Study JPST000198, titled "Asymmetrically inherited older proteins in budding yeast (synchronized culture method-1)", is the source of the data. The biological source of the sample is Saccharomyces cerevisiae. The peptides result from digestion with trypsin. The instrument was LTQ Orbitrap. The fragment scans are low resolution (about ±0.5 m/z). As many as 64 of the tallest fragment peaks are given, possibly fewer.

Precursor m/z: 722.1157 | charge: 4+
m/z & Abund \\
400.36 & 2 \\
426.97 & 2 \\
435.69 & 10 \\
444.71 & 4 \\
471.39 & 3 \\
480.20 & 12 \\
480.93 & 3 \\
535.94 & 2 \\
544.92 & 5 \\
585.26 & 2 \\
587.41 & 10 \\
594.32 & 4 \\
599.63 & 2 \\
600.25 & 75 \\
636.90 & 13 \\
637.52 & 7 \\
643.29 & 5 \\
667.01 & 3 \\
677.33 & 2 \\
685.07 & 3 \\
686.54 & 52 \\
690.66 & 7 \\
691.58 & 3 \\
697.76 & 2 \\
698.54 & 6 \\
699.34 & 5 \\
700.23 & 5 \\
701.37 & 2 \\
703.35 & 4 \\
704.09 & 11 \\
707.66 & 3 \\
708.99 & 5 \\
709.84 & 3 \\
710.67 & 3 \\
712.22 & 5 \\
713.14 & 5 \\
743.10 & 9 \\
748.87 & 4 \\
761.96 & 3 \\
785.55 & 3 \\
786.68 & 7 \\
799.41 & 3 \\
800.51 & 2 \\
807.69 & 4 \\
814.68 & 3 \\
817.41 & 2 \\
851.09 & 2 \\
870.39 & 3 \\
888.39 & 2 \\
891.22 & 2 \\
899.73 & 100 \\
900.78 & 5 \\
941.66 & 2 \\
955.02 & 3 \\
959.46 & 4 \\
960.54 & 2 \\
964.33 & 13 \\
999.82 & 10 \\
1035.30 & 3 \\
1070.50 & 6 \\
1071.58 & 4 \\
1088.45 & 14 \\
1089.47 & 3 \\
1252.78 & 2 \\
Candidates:
#1 QNTTSAITAAEPESLVVPIHVQGDHDR, near certain
Modifications: none; Monoisotopic mass: 2884.4315 Da; Intensity explained: 66%; Protein match: Uncharacterized protein YER034W (YER034W, P40022); Residues: 132-158; Protein's organism: Saccharomyces cerevisiae; Observed mass: 2884.434 Da; Order taken from the database: Q1-T8, E13-S14, P18-R27
Annotated peaks: y10++ at 587.41; y11++ at 636.90; y12++ at 686.54; y13++ at 743.10; y15++ at 851.09; y16++ at 899.73; y16+++ at 600.25; y17++ at 964.33; y18++ at 999.82; b8+ at 817.41; b9+ at 888.39; b10+ at 959.46; b10++ at 480.20; b11+ at 1088.45; b8-H2O+ at 799.41; b9-H2O+ at 870.39; b11-H2O+ at 1070.50; b10+ iso1 at 960.54; b11+ iso1 at 1089.47